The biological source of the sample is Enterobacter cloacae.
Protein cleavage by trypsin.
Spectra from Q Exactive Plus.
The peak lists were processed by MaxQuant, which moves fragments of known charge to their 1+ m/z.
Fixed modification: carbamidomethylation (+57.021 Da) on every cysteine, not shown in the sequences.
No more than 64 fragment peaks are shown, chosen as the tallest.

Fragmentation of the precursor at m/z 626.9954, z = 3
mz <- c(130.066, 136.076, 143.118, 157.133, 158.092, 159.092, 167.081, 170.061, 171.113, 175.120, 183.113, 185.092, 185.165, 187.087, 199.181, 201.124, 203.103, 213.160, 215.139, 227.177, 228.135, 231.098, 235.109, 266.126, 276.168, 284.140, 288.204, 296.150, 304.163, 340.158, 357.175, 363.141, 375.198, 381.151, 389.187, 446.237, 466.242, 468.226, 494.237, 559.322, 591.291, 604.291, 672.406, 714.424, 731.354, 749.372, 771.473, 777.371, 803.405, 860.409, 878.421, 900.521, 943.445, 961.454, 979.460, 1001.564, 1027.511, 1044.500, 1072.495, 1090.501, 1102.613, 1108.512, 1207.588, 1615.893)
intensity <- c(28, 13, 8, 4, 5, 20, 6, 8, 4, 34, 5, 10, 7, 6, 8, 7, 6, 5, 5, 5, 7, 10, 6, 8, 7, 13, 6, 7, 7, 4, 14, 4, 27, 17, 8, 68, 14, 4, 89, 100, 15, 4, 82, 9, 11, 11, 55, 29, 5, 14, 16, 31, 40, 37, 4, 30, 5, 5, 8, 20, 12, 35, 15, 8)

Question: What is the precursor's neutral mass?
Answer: By the relation M = (m/z − 1.00728) × 3, M is 1877.964 Da.

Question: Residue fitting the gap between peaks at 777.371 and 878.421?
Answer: The interval measures 101.050 and matches threonine (T), residue mass 101.048.

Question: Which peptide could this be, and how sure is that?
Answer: {"HQDIPWTTEVLLAAER": "99%"}

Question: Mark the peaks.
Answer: 158.092 is y(1)-NH3, 159.092 is imm(W), 175.120 is y(1), 185.092 is internal TT-H2O, 185.165 is internal VL-CO, 199.181 is internal LL-CO, 203.103 is internal TT, 213.160 is internal VL, 227.177 is internal LL, 231.098 is internal TE, 266.126 is b(2), 284.140 is internal PW, 296.150 is b(5)++, 304.163 is y(2), 357.175 is internal QDI, 363.141 is b(3)-H2O, 375.198 is y(3), 381.151 is b(3), 389.187 is b(6)++, 446.237 is y(4), 466.242 is a(4), 494.237 is b(4), 559.322 is y(5), 591.291 is b(5), 604.291 is b(10)++, 672.406 is y(6), 749.372 is a(6), 771.473 is y(7), 777.371 is b(6), 860.409 is b(7)-H2O, 878.421 is b(7), 900.521 is y(8), 961.454 is b(8)-H2O, 979.460 is b(8), 1001.564 is y(9), 1090.501 is b(9)-H2O, 1102.613 is y(10), 1108.512 is b(9), 1207.588 is b(10)

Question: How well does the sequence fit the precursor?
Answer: With a calculated m/z of 626.9951, the error comes to +0.4 ppm.

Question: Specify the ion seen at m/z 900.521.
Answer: It is y(8) at m/z 900.521: the last 8 residues (EVLLAAER), charge 1+.

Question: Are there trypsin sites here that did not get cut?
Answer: Missed cleavages: none.